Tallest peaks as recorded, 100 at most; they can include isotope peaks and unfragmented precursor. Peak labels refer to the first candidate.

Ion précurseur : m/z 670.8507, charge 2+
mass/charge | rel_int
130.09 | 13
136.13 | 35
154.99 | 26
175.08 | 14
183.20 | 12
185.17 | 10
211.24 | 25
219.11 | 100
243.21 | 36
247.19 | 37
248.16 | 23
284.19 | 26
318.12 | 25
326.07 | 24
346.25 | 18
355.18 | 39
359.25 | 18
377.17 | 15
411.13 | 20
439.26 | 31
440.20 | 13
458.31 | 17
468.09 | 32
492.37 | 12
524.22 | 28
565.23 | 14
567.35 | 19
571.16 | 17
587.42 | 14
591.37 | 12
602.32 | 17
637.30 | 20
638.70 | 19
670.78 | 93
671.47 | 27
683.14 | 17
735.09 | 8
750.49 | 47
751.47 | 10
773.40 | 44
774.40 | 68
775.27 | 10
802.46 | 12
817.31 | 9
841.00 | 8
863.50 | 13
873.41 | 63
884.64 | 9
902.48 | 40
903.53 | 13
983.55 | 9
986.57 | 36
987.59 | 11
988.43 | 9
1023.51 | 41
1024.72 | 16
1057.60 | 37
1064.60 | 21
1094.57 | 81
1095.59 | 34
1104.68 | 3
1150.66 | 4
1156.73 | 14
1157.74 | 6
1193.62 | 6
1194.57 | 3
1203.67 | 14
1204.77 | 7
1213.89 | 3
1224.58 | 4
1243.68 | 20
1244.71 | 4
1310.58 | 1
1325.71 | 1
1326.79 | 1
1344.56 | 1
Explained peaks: 130.09 [y1-NH3], 219.11 [a2], 247.19 [b2], 248.16 [y2], 318.12 [b3], 359.25 [y3-H2O], 377.17 [y3], 524.22 [y4], 591.37 [b5], 637.30 [y5], 750.49 [y6], 751.47 [y6 isotope], 817.31 [b7], 863.50 [y7], 1023.51 [y8], 1094.57 [y9], 1095.59 [y9 isotope], 1193.62 [y10], 1194.57 [b10]
Possible peptides:
- M(+15.99)VAC(+57.02)ILLFETK, 0.99
Modifications: oxidation on M1 and carbamidomethylation on C4
Monoisotopic mass: 1339.6880 Da
Backbone bonds with an ion: 10 of 10
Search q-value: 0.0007
Organism: Danio rerio
Stretches of unproven order: none

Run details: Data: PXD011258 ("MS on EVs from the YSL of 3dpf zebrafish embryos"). The sample analysed here came from Danio rerio. Embryos dissociated with collagenase I; exosomes isolated from supernatant by ultracentrifugation; GFP-trap enrichment; nanoLC C18 100 min gradient on Orbitrap Fusion, HCD with ion trap MS2. Conditions of this sample: material: extracellular vesicles. Enzymatic digestion was performed using trypsin. Acquisition: HCD on LTQ Orbitrap. Fragment m/z values are accurate only to about 0.5.